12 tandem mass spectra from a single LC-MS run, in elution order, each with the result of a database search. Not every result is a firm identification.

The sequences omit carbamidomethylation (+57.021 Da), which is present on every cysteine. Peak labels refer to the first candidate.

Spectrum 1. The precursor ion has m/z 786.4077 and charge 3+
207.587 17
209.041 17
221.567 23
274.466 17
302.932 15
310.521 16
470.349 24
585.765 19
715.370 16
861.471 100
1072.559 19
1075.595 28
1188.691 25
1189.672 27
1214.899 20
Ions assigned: 861.47 = y7, 1075.60 = y9 +TI, 1188.69 = y10 +L
Top candidate: LTTQEHGQHHLTIPQHNPLR
Probability correct: 0.60
Lower-ranked matches: none

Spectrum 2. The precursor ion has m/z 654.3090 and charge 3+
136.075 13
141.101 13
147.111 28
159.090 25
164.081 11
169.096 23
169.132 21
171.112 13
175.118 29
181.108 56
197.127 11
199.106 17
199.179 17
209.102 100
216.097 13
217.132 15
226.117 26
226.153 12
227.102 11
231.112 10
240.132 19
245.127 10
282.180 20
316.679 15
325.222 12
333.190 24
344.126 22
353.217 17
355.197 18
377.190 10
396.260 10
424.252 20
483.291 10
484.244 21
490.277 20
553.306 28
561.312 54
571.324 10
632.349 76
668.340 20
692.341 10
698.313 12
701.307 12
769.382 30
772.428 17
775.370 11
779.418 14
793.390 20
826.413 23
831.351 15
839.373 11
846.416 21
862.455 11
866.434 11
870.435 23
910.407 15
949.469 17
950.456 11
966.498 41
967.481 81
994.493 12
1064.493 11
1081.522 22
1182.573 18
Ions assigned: 147.11 = y1 +K, 333.19 = y2 +W, 561.31 = y4 +EV, 692.34 = y5 +M, 839.37 = y6 +M[Oxidation], 910.41 = y7 +A, 226.15 = b2 +KP, 355.20 = b3 +E, 483.29 = b4 +K, 826.41 = b7 +PMD, 846.42 = y7-CH4SO, 169.10 = b3-H2O++, 159.09 = imm W
Top candidate: KPEKPMDPQAM[Oxidation]MEVWK
Probability correct: 0.85
Lower-ranked matches: none

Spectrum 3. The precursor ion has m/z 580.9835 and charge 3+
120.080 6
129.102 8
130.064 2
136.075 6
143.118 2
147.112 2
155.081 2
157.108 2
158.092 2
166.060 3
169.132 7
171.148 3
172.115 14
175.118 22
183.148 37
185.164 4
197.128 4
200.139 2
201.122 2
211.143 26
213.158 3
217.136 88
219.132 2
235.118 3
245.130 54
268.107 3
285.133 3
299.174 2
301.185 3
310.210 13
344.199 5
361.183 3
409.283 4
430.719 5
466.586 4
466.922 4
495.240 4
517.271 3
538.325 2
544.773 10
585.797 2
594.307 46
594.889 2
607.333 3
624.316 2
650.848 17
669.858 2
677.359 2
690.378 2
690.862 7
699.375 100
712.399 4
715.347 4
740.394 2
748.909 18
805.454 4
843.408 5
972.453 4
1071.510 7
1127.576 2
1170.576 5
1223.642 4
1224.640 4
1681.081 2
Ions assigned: 175.12 = y1 +R, 361.18 = y3 +GE, 430.72 = y7++, 495.24 = y8++ +E, 544.77 = y9++ +V, 594.31 = y10++ +V, 650.85 = y11++ +I, 699.38 = y12++ +P, 466.59 = y12+++, 748.91 = y13++ +V, 805.45 = y14++ +L, 245.13 = b2 +ML, 344.20 = b3 +V, 157.11 = y1-H2O, 158.09 = y1-NH3, 715.35 = y6-NH3, 843.41 = y7-NH3, 972.45 = y8-NH3, 1071.51 = y9-NH3, 1170.58 = y10-NH3, 585.80 = y10-NH3++, 690.86 = y12-NH3++, 740.39 = y13-NH3++, 217.14 = a2, 169.13 = internal VP-CO, 183.15 = internal PI-CO, 185.16 = internal LV-CO, 197.13 = internal VP, 211.14 = internal PI, 213.16 = internal LV, 310.21 = internal LVP, 466.92 = y12+++ M+1
Top candidate: MLVPIVVEQTNRGER
Probability correct: 0.99
Lower-ranked matches: none

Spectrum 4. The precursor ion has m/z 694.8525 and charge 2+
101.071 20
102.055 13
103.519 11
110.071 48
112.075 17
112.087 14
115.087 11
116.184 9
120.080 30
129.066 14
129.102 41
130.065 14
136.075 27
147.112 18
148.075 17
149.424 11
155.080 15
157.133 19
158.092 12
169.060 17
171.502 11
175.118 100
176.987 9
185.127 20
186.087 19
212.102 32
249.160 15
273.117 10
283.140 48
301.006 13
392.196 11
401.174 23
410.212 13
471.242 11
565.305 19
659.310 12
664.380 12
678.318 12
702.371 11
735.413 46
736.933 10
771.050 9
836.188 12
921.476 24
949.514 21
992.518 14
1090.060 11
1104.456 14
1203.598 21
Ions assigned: 175.12 = y1 +R, 565.31 = y4 +YQV, 664.38 = y5 +V, 735.41 = y6 +A, 921.48 = y7 +W, 992.52 = y8 +A, 1203.60 = y10 +PN, 186.09 = b2 +GQ, 283.14 = b3 +P, 169.06 = b2-NH3, 158.09 = a2, 101.07 = imm Q, 112.09 = imm R-NH3, 136.08 = imm Y
Top candidate: GQPNAWAVYQVR
Probability correct: 0.99
Lower-ranked matches: none

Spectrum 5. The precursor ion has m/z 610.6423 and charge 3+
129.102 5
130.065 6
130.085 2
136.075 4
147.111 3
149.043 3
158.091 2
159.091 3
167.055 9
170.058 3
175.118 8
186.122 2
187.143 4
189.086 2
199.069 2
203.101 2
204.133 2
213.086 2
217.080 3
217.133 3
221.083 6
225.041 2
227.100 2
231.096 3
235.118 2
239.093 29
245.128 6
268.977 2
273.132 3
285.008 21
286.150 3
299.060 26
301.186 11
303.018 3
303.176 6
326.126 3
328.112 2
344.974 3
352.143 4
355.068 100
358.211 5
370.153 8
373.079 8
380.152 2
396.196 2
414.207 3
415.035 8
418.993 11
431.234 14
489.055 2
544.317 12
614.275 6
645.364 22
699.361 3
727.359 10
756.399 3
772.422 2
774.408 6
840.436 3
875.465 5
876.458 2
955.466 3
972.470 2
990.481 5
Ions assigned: 175.12 = y1 +R, 303.18 = y2 +Q, 431.23 = y3 +Q, 544.32 = y4 +L, 645.36 = y5 +T, 774.41 = y6 +E, 990.48 = y8 +DT, 370.15 = b3 +MTH, 614.28 = b5 +PF, 727.36 = b6 +L, 840.44 = b7 +I, 955.47 = b8 +D, 158.09 = y1-NH3, 286.15 = y2-NH3, 414.21 = y3-NH3, 756.40 = y6-H2O, 972.47 = y8-H2O, 352.14 = b3-H2O, 699.36 = a6, 358.21 = internal PFL
Top candidate: MTHPFLIDTETLQQR
Probability correct: 0.99
Lower-ranked matches: none

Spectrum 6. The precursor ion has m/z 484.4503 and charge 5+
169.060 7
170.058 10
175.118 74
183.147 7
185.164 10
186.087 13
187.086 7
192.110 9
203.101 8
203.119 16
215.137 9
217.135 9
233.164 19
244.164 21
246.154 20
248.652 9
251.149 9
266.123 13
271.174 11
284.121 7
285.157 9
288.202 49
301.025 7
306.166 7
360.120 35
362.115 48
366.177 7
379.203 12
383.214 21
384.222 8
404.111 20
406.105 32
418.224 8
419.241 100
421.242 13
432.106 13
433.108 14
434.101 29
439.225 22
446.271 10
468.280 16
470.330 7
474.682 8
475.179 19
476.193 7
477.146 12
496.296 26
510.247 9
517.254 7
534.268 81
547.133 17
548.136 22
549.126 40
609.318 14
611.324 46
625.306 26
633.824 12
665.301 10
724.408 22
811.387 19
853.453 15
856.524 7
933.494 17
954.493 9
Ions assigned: 175.12 = y1 +R, 246.15 = y2 +A, 383.21 = y3 +H, 192.11 = y3++, 496.30 = y4 +I, 248.65 = y4++, 611.32 = y5 +D, 306.17 = y5++, 724.41 = y6 +I, 853.45 = y7 +E, 285.16 = y7+++, 954.49 = y8 +T, 609.32 = b5, 933.49 = b9, 418.22 = y7-H2O++, 203.12 = a2, 366.18 = internal DIH, 510.25 = internal MIHQ
Top candidate: VMIHQPLGGFQGQATEIDIHAR
Probability correct: 0.90
Lower-ranked matches: none

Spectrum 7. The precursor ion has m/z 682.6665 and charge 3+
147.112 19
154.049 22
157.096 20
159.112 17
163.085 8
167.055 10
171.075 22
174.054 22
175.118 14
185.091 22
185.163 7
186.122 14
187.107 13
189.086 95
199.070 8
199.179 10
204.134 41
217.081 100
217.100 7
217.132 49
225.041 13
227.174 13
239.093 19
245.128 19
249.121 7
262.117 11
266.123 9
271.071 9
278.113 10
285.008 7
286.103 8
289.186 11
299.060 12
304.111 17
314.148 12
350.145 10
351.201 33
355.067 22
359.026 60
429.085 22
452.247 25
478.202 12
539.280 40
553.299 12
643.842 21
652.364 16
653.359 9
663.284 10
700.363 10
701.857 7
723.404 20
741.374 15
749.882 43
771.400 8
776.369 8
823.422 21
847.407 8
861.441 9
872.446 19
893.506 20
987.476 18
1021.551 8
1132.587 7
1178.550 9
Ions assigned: 147.11 = y1 +K, 204.13 = y2 +G, 351.20 = y3 +F, 452.25 = y4 +T, 539.28 = y5 +S, 652.36 = y6 +I, 723.40 = y7 +A, 893.51 = y9 +GL, 643.84 = y12++ +HQQ, 749.88 = y14++ +PD, 823.42 = y15++ +F, 217.08 = b2 +SE, 304.11 = b3 +S, 186.12 = y2-H2O, 187.11 = y2-NH3, 1132.59 = y11-NH3, 741.37 = y14-NH3++, 199.07 = b2-H2O, 286.10 = b3-H2O, 189.09 = a2, 157.10 = internal SP-CO, 185.09 = internal SP, 217.13 = internal PF-CO, 245.13 = internal PF, 249.12 = internal TF, 266.12 = internal HQ, 350.15 = internal PDH, 478.20 = internal PDHQ, 663.28 = internal PDHQQG
Top candidate: SESPFPDHQQGLAISTFGK
Probability correct: 0.99
Lower-ranked matches: none

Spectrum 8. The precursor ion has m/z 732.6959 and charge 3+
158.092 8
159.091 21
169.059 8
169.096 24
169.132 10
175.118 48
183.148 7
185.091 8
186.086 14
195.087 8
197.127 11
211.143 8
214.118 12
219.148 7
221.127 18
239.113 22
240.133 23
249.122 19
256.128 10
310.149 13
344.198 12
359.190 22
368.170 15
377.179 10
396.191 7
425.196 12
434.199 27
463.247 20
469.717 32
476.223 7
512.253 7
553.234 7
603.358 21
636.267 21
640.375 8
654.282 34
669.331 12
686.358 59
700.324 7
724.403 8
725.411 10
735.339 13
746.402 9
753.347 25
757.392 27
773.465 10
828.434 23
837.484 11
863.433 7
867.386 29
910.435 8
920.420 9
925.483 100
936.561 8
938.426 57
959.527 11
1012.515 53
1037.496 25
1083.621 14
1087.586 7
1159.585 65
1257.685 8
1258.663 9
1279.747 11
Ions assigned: 175.12 = y1 +R, 476.22 = y3 +WD, 686.36 = y5 +PL, 757.39 = y6 +A, 828.43 = y7 +A, 925.48 = y8 +P, 463.25 = y8++, 1012.52 = y9 +S, 1159.59 = y10 +F, 239.11 = b2 +TH, 310.15 = b3 +A, 553.23 = b6 +EGG, 654.28 = b7 +T, 753.35 = b8 +V, 377.18 = b8++, 867.39 = b9 +N, 434.20 = b9++, 938.43 = b10 +A, 469.72 = b10++, 1037.50 = b11 +V, 158.09 = y1-NH3, 669.33 = y5-NH3, 636.27 = b7-H2O, 735.34 = b8-H2O, 368.17 = b8-H2O++, 425.20 = b9-H2O++, 920.42 = b10-H2O, 910.44 = a10, 169.10 = internal PA, 183.15 = internal PL-CO, 185.09 = internal SP, 186.09 = internal NA, 211.14 = internal PL, 214.12 = internal VN, 240.13 = internal PAA, 256.13 = internal SPA, 159.09 = imm W
Top candidate: THAEGGTVNAVFSPAAPLWDR
Probability correct: 0.99
Lower-ranked matches: none

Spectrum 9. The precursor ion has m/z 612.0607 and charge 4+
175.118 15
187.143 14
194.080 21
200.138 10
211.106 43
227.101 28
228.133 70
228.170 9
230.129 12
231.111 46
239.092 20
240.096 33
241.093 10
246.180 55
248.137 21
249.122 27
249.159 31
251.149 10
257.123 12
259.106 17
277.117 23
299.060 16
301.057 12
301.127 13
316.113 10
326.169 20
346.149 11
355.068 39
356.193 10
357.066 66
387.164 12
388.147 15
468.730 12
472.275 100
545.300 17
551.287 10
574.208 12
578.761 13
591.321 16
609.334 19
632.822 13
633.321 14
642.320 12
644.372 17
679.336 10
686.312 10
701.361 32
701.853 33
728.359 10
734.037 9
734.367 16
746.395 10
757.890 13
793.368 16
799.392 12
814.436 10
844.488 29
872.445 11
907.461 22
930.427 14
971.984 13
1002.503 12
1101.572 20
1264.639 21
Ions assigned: 246.18 = y2 +VK, 472.28 = y4 +PE, 609.33 = y5 +H, 746.40 = y6 +H, 1002.50 = y8 +QQ, 1101.57 = y9 +V, 551.29 = y9++, 1264.64 = y10 +Y, 632.82 = y10++, 701.36 = y11++ +H, 757.89 = y12++ +L, 814.44 = y13++ +L, 907.46 = y15++ +AD, 971.98 = y16++ +E, 228.13 = b2 +VQ, 356.19 = b3 +Q, 734.04 = b18+++, 228.17 = y2-H2O, 591.32 = y5-H2O, 211.11 = b2-NH3, 686.31 = b6-NH3, 200.14 = a2, 316.11 = internal EAD, 326.17 = internal PEV, 633.32 = y10++ M+1, 734.37 = b18+++ M+1
Top candidate: VQQFEADLLHYVQQHHPEVK
Probability correct: 0.99
Lower-ranked matches: none

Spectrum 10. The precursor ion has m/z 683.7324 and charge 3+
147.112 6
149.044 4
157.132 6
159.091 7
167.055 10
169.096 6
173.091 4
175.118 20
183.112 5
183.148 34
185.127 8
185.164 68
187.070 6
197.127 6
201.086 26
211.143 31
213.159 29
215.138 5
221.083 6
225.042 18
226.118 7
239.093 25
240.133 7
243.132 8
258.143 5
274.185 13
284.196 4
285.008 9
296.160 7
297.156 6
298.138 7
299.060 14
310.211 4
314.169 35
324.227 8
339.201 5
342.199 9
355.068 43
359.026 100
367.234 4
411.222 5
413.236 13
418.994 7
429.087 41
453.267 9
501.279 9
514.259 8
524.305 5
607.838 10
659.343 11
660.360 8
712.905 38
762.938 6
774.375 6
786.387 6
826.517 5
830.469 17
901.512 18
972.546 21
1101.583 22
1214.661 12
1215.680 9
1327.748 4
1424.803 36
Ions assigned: 175.12 = y1 +R, 274.19 = y2 +V, 660.36 = y5 +KEE, 830.47 = y7 +GL, 901.51 = y8 +A, 972.55 = y9 +A, 1101.58 = y10 +E, 1214.66 = y11 +L, 607.84 = y11++, 1327.75 = y12 +L, 1424.80 = y13 +P, 712.91 = y13++, 213.16 = b2 +VI, 342.20 = b3 +E, 413.24 = b4 +A, 514.26 = y4-H2O, 185.16 = a2, 284.20 = internal ALV, 296.16 = internal IEA-H2O, 310.21 = internal LVP, 314.17 = internal IEA, 324.23 = internal PLL, 453.27 = internal PLLE, 524.31 = internal PLLEA
Top candidate: VIEALVPLLEAAGLKEEVR
Probability correct: 0.99
Lower-ranked matches: none

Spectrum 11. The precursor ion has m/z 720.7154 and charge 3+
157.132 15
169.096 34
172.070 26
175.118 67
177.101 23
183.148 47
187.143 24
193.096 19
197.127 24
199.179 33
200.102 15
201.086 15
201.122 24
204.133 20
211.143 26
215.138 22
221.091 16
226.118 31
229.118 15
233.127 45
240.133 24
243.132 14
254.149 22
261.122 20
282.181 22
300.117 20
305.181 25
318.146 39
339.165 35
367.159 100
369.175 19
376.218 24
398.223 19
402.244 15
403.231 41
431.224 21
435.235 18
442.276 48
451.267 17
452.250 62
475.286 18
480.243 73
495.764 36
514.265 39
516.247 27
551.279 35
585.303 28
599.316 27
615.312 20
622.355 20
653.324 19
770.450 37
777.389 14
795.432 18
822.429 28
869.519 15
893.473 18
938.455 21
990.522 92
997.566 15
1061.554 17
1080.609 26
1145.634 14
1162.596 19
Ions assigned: 204.13 = y2 +GK, 305.18 = y3 +T, 376.22 = y4 +A, 475.29 = y5 +V, 622.36 = y6 +F, 822.43 = y8 +AE, 893.47 = y9 +A, 990.52 = y10 +P, 495.76 = y10++, 1061.55 = y11 +A, 1162.60 = y12 +T, 367.16 = b4-NH3, 480.24 = b5-NH3, 551.28 = b6-NH3, 240.13 = internal APA, 282.18 = internal APL, 318.15 = internal PYG, 369.18 = internal PAAE, 431.22 = internal PYGL, 516.25 = internal PAAEF, 599.32 = internal PLAPYG, 615.31 = internal PAAEFV
Top candidate: QSAPLAPYGLTAPAAEFVATGK
Probability correct: 0.90
Lower-ranked matches: none

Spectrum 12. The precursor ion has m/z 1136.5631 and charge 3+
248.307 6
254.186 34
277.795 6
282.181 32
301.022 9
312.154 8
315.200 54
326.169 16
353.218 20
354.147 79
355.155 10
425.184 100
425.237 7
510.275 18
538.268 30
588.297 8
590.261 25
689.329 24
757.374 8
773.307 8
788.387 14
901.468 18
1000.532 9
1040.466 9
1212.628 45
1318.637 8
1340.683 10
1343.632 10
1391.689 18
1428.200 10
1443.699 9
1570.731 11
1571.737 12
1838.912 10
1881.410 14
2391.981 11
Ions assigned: 315.20 = y3 +PAK, 590.26 = y5 +CD, 689.33 = y6 +V, 788.39 = y7 +V, 901.47 = y8 +L, 1000.53 = y9 +V, 1212.63 = y11 +PD, 1340.68 = y12 +Q, 1391.69 = y24++, 282.18 = internal IPA, 312.15 = internal PDV, 326.17 = internal PLD, 353.22 = internal PAIA, 425.24 = internal PLDV, 588.30 = internal PLDVY
Top candidate: CIPAIAPLDVYLDEHNFVQPDVLVVCDPAK
Probability correct: 0.90
Lower-ranked matches: none

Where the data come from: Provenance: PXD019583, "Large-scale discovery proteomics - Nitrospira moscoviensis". The material is from Nitrospira moscoviensis. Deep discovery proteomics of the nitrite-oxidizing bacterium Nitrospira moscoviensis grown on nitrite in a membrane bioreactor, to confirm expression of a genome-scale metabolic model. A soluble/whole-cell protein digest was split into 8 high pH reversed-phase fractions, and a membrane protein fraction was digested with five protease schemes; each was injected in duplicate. Experimental condition: run type: fraction series; strain: M-1; genome: NZ_CP011801.1; material: cells; medium: NOB mineral salts medium with nitrite; setting: membrane bioreactor, steady state; extract: soluble protein fraction, high pH reversed-phase fractionated; fraction: high pH fraction 6. Enzyme used for proteolysis: trypsin. The mass spectrometer used for acquisition was Q Exactive.